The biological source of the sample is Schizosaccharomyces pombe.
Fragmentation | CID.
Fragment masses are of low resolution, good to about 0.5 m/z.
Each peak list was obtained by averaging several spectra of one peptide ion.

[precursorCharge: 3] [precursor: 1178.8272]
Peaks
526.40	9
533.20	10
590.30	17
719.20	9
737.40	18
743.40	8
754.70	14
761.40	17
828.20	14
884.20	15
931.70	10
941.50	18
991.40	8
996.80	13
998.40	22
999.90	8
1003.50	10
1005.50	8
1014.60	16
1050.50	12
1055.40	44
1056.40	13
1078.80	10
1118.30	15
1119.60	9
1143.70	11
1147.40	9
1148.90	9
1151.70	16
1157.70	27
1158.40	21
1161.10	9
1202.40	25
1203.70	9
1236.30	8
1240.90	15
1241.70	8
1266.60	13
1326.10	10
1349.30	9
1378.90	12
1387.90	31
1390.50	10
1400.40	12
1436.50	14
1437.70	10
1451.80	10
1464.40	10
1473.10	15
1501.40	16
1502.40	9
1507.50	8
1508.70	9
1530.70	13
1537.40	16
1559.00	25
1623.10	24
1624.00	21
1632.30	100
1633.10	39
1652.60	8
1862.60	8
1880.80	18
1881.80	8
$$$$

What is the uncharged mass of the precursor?
(m/z − 1.00728) × 3 = 3533.460 Da.

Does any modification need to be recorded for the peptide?
Yes. To report: oxidation on M15, oxidation on M29 and oxidation on M34.

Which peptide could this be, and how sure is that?
FGEEGLQGGGADGGM(+15.99)SADDLFASFFGGGM(+15.99)FGGGM(+15.99)PR 99%

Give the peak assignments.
[(1632.30, "b34++"), (1055.40, "y11"), (1387.90, "y29++"), (1559.00, "b33++"), (1202.40, "y12"), (1623.10, "b34-H2O++"), (998.40, "y10"), (941.50, "y9"), (737.40, "y7"), (1880.80, "b20"), (761.40, "b7"), (590.30, "y6"), (1014.60, "b21++"), (1473.10, "b30++"), (884.20, "y8 or b19++"), (1118.30, "b12"), (1240.90, "b25++"), (1436.50, "y14"), (1056.40, "y11 M+1"), (1266.60, "y25++"), (1326.10, "b28++"), (533.20, "y5"), (1078.80, "y21++"), (1437.70, "y14 M+1"), (1451.80, "y30++"), (1390.50, "b29-H2O++"), (1003.50, "b11"), (1881.80, "b20 M+1"), (999.90, "y19++"), (1507.50, "y15"), (1005.50, "b21-H2O++"), (1652.60, "b18"), (743.40, "b7-H2O")]